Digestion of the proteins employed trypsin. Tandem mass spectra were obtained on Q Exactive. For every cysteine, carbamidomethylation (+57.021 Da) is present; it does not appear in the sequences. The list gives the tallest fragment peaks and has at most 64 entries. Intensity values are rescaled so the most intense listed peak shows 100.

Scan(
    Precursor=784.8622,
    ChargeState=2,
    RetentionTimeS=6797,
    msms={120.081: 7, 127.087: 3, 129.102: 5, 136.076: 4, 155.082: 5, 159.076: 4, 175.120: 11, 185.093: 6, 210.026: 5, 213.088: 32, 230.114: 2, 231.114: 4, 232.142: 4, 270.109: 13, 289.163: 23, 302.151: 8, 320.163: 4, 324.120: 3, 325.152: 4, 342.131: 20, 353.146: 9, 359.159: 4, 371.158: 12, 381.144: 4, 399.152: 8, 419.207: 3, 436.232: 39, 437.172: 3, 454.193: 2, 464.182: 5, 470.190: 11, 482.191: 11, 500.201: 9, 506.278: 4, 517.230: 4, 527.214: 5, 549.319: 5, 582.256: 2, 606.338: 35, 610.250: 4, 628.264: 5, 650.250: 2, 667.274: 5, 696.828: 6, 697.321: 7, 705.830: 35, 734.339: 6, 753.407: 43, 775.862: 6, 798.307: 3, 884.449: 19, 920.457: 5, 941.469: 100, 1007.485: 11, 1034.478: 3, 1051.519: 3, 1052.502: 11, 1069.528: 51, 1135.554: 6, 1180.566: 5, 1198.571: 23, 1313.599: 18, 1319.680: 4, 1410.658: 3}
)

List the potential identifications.
TGPDEQGMFGIFGGR - 0.99

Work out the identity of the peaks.
120.081: Imm-F
127.087: int GP-CO
155.082: int GP
159.076: b2
175.120: y1
185.093: int PD-CO
213.088: int PD
232.142: y2
270.109: int GPD
289.163: y3
324.120: int PDE-H2O
342.131: int PDE
353.146: b4-H2O
371.158: b4
399.152: int GPDE
419.207: y4-NH3
436.232: y4
470.190: int PDEQ
482.191: b5-H2O
500.201: b5
527.214: int PDEQG
549.319: y5
606.338: y6
610.250: b6-H2O
628.264: b6
667.274: b7-H2O
696.828: y13-H2O^2
697.321: y13-NH3^2
705.830: y13^2
734.339: y14^2
753.407: y7
775.862: p-H2O^2
798.307: b8-H2O
884.449: y8
941.469: y9
1052.502: y10-NH3
1069.528: y10
1180.566: y11-H2O
1198.571: y11
1313.599: y12
1410.658: y13

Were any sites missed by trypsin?
None present.

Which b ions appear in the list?
b2, b4, b5 and b6.

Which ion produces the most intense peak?
The identity of the m/z 941.469 peak is y9: the last 9 residues (GMFGIFGGR), charge 1+.